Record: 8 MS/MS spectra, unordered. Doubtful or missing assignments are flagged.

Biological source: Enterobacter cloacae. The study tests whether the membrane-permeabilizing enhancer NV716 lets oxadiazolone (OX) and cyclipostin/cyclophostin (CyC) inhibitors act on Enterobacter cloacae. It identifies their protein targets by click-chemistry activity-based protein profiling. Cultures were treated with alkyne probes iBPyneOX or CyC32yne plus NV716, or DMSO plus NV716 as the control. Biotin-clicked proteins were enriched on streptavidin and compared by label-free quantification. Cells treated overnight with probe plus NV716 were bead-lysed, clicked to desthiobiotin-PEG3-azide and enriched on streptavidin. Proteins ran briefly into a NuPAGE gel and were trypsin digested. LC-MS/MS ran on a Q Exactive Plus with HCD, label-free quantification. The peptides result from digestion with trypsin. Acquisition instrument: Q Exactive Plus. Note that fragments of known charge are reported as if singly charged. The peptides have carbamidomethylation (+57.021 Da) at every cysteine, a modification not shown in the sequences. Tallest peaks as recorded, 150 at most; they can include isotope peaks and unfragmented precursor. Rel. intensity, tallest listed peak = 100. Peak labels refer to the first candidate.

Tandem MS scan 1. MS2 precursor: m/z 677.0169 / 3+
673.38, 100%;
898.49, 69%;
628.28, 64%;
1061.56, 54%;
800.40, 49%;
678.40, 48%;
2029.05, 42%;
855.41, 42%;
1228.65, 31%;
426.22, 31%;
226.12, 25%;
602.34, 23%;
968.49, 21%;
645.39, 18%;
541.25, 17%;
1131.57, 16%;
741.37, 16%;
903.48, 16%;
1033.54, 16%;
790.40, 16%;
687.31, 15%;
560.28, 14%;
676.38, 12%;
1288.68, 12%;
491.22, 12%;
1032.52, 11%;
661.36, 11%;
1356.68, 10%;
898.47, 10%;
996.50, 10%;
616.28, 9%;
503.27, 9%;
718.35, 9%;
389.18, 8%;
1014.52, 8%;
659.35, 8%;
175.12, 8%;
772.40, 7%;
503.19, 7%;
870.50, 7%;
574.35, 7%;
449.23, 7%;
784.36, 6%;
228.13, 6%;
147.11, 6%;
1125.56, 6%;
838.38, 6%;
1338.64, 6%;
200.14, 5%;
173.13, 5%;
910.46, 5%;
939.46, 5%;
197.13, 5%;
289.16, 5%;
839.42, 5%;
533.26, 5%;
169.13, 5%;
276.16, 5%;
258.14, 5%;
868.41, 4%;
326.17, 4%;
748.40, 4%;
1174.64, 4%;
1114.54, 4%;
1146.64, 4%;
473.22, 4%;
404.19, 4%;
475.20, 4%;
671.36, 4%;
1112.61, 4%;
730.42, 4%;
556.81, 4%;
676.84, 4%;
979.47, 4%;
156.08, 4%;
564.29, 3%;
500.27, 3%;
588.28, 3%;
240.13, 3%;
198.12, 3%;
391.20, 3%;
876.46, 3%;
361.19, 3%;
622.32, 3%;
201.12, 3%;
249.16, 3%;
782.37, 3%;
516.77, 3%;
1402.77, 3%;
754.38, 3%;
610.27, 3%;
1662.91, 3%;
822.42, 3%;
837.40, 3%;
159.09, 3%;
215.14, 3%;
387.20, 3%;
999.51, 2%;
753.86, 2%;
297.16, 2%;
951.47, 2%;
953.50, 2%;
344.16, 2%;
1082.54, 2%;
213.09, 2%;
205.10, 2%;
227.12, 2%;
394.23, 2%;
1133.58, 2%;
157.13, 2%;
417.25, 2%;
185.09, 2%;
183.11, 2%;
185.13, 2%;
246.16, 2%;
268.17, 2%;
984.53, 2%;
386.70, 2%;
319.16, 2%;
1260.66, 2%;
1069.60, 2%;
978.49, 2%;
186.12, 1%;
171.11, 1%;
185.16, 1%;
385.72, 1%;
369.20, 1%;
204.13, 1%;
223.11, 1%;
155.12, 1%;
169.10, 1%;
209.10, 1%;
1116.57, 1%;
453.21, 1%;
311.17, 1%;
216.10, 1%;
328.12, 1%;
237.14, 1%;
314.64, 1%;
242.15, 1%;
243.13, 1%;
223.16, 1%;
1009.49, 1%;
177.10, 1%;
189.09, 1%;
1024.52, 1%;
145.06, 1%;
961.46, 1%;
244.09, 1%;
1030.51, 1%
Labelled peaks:
y1: 156.08
y3: 369.20
y4: 426.22
y8: 855.41
y9: 968.49
y12: 1356.68
b5: 503.27
b6: 602.34
b7: 673.38
b8^2: 385.72
b9: 898.49
b10: 1061.56
b11: 1174.64
y6-17: 610.27
y8-18: 837.40
y8-17: 838.38
y9-17: 951.47
y10-17: 1114.54
b5-18^2: 243.13
b16-17^2: 822.42
a6: 574.35
a7: 645.39
a9: 870.50
a11: 1146.64
precursor: 2029.05
int(GAV): 228.13
int(AVA): 242.15
int(VAP): 268.17
int(APQ): 297.16
int(PQY): 389.18
Putative peptide: RFAGAVAPQYLDISNGGRH 99%
Precursor mass error: -0.0 ppm
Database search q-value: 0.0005
Protein: Nitrate reductase molybdenum cofactor assembly chaperone NarJ (narJ, A0A6S5K8V0)
Protein's organism: Enterobacter cloacae
Order not shown by the fragments: R1-A5, D12-N15, G17-R18
Likely also present: YSDHIALPVEIEKQEEK (3+, m/z 676.68): y1 147.11, y2 276.16, b4 503.19, y4 533.26, y5 661.36, b6 687.31, y6 790.40, b7 800.40, y7 903.48, y8 1032.52, b10 1125.56, y10 1228.65, y14 1662.91

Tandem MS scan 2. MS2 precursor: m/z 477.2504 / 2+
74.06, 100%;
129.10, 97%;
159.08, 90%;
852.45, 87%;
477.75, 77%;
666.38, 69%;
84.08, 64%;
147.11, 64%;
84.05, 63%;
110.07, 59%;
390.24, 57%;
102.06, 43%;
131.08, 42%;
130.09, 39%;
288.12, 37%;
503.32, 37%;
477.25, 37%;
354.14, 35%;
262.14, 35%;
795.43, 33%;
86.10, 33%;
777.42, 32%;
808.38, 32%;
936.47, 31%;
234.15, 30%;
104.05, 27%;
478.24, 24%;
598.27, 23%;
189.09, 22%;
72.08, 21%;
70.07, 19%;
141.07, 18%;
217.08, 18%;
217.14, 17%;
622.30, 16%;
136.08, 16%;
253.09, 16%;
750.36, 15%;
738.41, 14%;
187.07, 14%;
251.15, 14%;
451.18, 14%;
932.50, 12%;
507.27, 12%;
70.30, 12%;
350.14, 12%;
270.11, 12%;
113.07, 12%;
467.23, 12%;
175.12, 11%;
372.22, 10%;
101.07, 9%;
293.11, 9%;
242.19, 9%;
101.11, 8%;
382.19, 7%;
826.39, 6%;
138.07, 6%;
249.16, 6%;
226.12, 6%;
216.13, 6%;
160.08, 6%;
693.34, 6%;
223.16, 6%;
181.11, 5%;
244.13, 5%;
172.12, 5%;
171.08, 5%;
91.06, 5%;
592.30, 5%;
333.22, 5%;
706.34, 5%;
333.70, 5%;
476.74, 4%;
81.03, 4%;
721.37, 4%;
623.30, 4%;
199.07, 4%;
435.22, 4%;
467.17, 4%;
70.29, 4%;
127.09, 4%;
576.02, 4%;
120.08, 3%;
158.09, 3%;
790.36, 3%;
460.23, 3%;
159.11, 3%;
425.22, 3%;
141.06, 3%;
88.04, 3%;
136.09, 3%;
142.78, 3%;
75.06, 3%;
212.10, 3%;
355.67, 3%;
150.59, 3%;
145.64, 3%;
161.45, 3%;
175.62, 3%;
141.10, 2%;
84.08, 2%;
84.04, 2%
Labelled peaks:
y1: 147.11
y2: 262.14
y3: 390.24
y4: 503.32
y5: 666.38
y5^2: 333.70
y6: 795.43
y7: 852.45
b2: 159.08
b3: 288.12
b4: 451.18
y1-18: 129.10
y1-17: 130.09
y2-18: 244.13
y3-18: 372.22
y6-18: 777.42
b2-18: 141.07
b3-18: 270.11
b7-17: 790.36
a1: 74.06
a2: 131.08
precursor^2: 477.25
int(GE): 187.07
int(IK): 242.19
int(EY): 293.11
int(GEY): 350.14
E-18 immonium: 84.05
K-17 immonium: 84.08
L/I immonium: 86.10
D immonium: 88.04
K immonium: 101.11
E immonium: 102.06
Y immonium: 136.08
a1 13C: 75.06
b2 13C: 160.08
Putative peptide: TGEYIKDK 99%
Precursor mass error: -0.3 ppm
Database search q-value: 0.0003
Protein: Glycosyltransferase (HWQ14_12990, A0A7H8UGD7)
Protein's organism: Enterobacter cloacae
Order not shown by the fragments: none

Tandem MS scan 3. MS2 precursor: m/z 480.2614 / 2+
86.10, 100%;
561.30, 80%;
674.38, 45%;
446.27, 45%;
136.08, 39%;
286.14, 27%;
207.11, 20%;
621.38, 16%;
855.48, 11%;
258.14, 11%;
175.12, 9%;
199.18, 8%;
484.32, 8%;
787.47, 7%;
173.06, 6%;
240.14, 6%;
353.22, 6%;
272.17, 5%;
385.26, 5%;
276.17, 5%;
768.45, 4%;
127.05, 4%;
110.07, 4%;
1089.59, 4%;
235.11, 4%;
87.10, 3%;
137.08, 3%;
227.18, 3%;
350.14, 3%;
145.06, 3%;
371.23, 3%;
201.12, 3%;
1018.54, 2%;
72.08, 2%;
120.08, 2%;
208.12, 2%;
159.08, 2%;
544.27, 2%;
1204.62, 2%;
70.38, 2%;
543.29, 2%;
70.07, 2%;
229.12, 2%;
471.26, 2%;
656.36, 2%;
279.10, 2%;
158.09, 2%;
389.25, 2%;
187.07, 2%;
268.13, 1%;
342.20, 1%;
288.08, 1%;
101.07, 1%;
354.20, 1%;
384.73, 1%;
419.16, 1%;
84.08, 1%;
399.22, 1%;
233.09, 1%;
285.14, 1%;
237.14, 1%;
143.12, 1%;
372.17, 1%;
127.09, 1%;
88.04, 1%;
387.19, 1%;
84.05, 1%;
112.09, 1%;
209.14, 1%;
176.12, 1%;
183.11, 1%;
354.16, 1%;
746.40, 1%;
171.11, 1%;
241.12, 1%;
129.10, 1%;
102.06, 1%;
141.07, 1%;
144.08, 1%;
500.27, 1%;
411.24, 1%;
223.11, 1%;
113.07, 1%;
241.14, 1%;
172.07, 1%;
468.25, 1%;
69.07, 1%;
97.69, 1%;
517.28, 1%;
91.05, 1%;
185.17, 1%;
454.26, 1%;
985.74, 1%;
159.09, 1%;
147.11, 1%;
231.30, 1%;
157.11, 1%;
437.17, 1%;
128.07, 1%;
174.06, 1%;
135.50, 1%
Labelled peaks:
y1: 175.12
y2: 276.17
y3: 389.25
y4: 446.27
y5: 561.30
y6: 674.38
y7: 787.47
b2: 173.06
b3: 286.14
b4: 399.22
y1-18: 157.11
y1-17: 158.09
y5-18: 543.29
y5-17: 544.27
b3-18: 268.13
a2: 145.06
a4: 371.23
precursor-18^2: 471.26
int(GI-28): 143.12
int(GI): 171.11
int(LL-28): 199.18
int(DL-28): 201.12
int(LL): 227.18
int(DL): 229.12
int(DLL): 342.20
int(DGIT): 387.19
L/I immonium: 86.10
D immonium: 88.04
R-17 immonium: 112.09
L/I immonium 13C: 87.10
b2 13C: 174.06
y1 13C: 176.12
Putative peptide: GDLLDGITR 99%
Precursor mass error: -0.1 ppm
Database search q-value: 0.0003
Order not shown by the fragments: G1-D2

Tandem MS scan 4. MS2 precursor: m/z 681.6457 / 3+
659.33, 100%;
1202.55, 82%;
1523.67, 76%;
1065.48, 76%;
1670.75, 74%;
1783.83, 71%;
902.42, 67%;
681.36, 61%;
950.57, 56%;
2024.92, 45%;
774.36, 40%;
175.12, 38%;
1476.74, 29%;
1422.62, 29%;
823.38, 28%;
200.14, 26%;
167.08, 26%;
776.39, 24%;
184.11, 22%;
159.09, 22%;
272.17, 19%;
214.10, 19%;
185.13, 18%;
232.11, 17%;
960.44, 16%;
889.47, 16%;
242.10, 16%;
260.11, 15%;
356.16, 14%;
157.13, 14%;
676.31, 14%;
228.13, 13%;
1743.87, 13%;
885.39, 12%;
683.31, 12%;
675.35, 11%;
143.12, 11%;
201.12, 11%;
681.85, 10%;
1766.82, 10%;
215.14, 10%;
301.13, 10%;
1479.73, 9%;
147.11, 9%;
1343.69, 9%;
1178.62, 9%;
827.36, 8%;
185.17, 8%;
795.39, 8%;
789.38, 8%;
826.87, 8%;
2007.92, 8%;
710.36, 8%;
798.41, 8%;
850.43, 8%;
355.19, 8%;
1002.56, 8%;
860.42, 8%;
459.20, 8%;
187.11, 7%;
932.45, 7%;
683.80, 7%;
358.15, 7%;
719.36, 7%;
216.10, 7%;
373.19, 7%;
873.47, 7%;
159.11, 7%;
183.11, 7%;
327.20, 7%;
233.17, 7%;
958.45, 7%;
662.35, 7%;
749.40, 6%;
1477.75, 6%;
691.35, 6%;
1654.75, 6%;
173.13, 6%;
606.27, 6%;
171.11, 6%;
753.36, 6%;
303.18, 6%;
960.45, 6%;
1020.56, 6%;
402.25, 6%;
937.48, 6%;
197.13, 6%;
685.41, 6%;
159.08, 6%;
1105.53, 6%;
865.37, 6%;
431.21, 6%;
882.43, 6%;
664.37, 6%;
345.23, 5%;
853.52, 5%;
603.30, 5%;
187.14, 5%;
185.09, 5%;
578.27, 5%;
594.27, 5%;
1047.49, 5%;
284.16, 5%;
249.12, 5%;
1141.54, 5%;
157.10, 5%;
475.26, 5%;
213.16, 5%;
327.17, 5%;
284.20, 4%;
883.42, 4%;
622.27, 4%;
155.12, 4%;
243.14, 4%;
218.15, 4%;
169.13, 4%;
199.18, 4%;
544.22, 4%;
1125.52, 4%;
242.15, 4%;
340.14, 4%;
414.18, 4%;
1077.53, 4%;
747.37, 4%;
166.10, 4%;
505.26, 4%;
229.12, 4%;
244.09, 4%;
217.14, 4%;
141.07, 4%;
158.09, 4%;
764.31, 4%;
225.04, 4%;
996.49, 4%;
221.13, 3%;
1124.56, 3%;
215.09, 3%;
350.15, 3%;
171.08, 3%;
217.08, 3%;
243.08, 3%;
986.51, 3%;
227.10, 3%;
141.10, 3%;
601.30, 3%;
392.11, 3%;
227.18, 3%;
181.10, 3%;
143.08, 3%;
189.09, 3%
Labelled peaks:
y1: 175.12
y3: 345.23
y4: 505.26
y6: 659.33
y7: 774.36
y8: 902.42
y9: 1065.48
y10: 1202.55
y11^2: 683.31
y12: 1422.62
y13: 1523.67
y14: 1670.75
y15: 1783.83
b2: 260.11
b3: 373.19
y1-17: 158.09
y14-18^2: 826.87
b2-18: 242.10
b2-17: 243.08
b3-17: 356.16
b5-18: 603.30
b7-18: 823.38
b8-18: 960.44
b11-18^2: 683.80
a2: 232.11
int(TG-18): 141.07
int(AV-28): 143.12
int(TG): 159.08
int(AV): 171.11
int(QD-28): 216.10
int(FT-28): 221.13
int(QD): 244.09
int(FT): 249.12
int(YH): 301.13
int(GYH): 358.15
int(TGYH): 459.20
int(HYQD): 544.22
y14-18^2 13C: 827.36
Putative peptide: QMLFTGYHYQDGPCAVR 99%
Precursor mass error: +0.7 ppm
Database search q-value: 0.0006
Protein: 1-deoxy-D-xylulose-5-phosphate synthase (dxs, A0A7H8UK15)
Protein's organism: Enterobacter cloacae
Order not shown by the fragments: Q1-M2, G12-P13, A15-V16

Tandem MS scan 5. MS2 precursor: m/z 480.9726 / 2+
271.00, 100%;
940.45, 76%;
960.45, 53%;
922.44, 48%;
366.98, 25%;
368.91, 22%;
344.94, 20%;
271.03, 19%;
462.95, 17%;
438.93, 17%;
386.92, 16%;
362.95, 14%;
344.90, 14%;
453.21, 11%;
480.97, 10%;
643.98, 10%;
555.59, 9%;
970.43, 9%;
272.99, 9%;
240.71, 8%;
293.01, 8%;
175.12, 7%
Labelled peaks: nothing assigned
Putative peptide: no confident match

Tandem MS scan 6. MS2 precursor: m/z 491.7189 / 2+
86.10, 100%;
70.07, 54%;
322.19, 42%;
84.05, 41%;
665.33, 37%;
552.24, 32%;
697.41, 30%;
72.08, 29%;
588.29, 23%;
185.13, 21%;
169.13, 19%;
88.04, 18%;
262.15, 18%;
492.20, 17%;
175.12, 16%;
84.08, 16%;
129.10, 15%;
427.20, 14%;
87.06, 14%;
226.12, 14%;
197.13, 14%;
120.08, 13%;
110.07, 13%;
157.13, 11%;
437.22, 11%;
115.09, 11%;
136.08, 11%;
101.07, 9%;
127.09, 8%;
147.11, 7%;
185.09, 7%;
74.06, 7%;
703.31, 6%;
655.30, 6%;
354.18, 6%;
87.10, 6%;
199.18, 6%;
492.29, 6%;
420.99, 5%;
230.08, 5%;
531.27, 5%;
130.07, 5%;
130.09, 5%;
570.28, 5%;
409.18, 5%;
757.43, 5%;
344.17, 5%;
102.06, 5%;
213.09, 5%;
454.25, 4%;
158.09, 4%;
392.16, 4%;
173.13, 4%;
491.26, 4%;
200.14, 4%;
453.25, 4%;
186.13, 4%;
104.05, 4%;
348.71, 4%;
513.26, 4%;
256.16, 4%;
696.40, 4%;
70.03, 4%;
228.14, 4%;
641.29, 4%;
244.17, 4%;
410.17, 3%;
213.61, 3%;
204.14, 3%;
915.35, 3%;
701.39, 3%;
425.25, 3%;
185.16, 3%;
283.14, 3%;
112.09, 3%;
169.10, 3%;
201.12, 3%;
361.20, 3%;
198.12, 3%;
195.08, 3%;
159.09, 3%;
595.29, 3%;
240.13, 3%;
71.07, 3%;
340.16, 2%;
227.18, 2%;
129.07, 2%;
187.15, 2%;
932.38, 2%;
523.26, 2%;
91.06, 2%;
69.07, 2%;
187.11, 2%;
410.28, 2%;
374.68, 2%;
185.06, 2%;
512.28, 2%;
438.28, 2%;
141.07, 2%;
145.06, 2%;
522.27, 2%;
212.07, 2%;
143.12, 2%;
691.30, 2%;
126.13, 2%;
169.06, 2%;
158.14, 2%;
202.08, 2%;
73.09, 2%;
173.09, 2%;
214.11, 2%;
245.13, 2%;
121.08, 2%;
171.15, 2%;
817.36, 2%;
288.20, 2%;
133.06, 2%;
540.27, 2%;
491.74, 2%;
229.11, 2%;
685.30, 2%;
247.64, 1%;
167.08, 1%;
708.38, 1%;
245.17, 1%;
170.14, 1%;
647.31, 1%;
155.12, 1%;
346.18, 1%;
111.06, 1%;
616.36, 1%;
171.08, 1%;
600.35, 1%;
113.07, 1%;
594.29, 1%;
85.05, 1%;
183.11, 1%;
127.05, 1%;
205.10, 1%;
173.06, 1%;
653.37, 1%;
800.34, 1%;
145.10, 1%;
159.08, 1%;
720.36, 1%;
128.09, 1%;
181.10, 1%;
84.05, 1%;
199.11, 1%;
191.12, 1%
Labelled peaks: nothing assigned
Putative peptide: unassigned

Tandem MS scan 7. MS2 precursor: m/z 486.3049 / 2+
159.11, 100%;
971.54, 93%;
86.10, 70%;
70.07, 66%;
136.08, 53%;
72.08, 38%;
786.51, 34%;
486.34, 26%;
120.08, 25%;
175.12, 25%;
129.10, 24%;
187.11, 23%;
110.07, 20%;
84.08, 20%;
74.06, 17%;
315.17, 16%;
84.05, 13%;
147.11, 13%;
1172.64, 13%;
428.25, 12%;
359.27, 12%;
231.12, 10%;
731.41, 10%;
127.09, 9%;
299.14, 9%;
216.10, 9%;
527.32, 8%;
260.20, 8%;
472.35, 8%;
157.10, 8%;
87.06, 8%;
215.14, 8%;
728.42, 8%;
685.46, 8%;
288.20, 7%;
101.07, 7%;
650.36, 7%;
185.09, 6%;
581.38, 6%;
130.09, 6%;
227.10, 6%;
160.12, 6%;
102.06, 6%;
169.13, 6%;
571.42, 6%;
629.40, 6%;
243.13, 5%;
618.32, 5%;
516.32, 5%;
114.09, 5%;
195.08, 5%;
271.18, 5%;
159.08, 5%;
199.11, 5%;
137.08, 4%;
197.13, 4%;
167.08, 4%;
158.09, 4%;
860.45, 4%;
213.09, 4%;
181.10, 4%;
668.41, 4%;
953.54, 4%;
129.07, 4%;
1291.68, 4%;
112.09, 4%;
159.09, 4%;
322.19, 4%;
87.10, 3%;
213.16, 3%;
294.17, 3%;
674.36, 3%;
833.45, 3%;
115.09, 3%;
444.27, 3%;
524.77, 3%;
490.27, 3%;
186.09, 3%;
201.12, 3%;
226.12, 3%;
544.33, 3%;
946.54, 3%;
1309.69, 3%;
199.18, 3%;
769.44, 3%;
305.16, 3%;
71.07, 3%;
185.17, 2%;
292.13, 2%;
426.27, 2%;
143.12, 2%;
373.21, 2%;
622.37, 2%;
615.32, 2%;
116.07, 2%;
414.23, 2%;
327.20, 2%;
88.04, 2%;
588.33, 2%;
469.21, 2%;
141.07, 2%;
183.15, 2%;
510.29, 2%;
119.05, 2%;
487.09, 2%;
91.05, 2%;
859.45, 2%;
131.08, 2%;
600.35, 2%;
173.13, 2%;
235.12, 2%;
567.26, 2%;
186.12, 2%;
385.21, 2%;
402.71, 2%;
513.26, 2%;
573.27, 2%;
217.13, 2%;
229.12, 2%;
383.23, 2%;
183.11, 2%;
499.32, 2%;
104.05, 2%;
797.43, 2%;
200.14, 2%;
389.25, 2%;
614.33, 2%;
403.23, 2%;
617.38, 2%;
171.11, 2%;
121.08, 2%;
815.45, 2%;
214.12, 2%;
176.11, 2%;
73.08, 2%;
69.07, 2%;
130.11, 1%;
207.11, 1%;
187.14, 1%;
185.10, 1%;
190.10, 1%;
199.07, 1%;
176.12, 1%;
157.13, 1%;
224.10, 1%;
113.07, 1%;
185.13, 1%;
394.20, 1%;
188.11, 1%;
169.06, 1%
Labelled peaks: nothing assigned
Putative peptide: no peptide assigned

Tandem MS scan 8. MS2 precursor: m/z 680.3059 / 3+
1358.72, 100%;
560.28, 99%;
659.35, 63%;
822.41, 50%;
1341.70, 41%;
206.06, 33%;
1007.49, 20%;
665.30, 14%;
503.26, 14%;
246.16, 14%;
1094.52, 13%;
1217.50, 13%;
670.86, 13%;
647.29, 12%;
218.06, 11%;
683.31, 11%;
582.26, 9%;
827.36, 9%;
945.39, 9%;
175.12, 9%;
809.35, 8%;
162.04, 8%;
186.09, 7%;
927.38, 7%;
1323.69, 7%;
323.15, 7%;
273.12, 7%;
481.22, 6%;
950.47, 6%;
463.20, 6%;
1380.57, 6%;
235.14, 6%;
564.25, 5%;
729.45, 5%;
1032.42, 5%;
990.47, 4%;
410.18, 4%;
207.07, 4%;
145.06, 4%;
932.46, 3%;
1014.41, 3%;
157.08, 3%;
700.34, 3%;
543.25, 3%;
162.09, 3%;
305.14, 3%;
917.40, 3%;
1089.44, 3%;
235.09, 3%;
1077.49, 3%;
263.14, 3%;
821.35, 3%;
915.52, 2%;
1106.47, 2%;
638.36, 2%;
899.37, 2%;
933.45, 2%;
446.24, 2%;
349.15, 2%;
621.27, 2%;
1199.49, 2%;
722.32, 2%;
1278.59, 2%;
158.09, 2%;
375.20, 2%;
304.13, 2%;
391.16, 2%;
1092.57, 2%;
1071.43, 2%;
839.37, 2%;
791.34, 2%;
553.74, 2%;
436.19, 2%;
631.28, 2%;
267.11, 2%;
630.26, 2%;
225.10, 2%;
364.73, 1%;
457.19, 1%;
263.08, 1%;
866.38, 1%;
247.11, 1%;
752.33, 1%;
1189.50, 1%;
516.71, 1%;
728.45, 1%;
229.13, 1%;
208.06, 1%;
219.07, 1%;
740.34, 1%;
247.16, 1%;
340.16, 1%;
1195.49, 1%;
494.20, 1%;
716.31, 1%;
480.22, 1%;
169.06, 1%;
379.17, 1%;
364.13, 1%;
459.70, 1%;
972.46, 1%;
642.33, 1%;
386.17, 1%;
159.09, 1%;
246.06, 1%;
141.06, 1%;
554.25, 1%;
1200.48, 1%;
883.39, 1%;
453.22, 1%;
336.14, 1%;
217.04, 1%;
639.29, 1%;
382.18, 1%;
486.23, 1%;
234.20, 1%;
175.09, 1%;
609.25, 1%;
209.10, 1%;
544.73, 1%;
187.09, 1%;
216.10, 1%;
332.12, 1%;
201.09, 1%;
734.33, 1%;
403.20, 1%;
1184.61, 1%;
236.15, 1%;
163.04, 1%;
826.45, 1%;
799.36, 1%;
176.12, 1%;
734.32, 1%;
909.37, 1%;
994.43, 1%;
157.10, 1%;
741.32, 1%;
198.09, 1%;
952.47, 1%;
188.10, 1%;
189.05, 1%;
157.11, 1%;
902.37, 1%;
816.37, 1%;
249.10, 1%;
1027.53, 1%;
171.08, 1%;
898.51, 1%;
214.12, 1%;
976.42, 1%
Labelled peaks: nothing assigned
Putative peptide: no reliable match